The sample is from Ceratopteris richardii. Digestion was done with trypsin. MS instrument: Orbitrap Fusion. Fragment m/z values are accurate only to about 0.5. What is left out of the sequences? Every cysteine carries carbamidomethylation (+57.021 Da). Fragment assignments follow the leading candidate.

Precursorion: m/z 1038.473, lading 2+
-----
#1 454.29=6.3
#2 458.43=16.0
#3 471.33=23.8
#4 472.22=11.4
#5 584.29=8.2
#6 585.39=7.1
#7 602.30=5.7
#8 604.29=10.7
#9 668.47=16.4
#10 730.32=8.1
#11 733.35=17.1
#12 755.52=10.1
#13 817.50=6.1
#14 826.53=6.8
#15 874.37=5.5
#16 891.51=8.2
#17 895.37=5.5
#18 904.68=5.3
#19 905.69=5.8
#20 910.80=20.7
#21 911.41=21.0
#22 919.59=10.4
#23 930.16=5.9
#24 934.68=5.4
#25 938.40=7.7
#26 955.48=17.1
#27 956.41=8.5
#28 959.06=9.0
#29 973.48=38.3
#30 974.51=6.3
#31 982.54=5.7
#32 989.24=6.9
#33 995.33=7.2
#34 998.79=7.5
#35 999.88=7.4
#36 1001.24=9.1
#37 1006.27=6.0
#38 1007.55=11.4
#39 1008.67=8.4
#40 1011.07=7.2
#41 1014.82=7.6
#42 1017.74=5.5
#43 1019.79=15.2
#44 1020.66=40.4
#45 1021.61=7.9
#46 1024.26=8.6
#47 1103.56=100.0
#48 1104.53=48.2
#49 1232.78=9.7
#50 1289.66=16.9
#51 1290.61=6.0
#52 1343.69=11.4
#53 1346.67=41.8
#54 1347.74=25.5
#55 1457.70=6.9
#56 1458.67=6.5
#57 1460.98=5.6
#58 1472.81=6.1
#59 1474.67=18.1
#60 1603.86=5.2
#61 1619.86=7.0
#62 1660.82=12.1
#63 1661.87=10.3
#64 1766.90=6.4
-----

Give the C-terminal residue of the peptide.
Lysine, i.e. K.

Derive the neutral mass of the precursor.
2074.931 Da, the result of (m/z minus 1.00728) times 2.

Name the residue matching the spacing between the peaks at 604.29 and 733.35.
The interval measures 129.06 and matches glutamate (E), residue mass 129.04.

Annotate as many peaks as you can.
[(604.29, "y(4)"), (733.35, "y(5) +E"), (919.59, "y(7) +SV"), (1103.56, "y(9) +PS"), (1232.78, "y(10) +E"), (1289.66, "y(11) +G"), (1346.67, "y(12) +G"), (1474.67, "y(13) +Q"), (1603.86, "y(14) +E"), (1660.82, "y(15) +G"), (910.80, "y(16)++ +C"), (989.24, "y(18)++ +GV"), (602.30, "b(6)"), (730.32, "b(7) +Q"), (973.48, "b(10) +GGE"), (1343.69, "b(14)"), (1472.81, "b(15) +E"), (1619.86, "b(16) +F"), (1766.90, "b(17) +F"), (1457.70, "y(13)-NH3"), (584.29, "b(6)-H2O"), (826.53, "b(9)-H2O"), (955.48, "b(10)-H2O"), (974.51, "b(10) isotope"), (1104.53, "y(9) isotope"), (1290.61, "y(11) isotope"), (1347.74, "y(12) isotope"), (1458.67, "y(13)-NH3 isotope"), (1661.87, "y(15) isotope")]

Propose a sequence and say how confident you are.
VGVCGEQGGEPSSVEFFYK
P(correct): 99%
Lower-ranked matches: none

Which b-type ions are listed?
b6, b7, b10, b14, b15, b16 and b17.

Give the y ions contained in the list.
y4, y5, y7, y9, y10, y11, y12, y13, y14, y15, y16 and y18.

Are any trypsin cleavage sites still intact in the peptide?
No site was missed.

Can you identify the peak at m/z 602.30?
Ion b(6) is the peak at m/z 602.30: the first 6 residues (VGVCGE), charge 1+.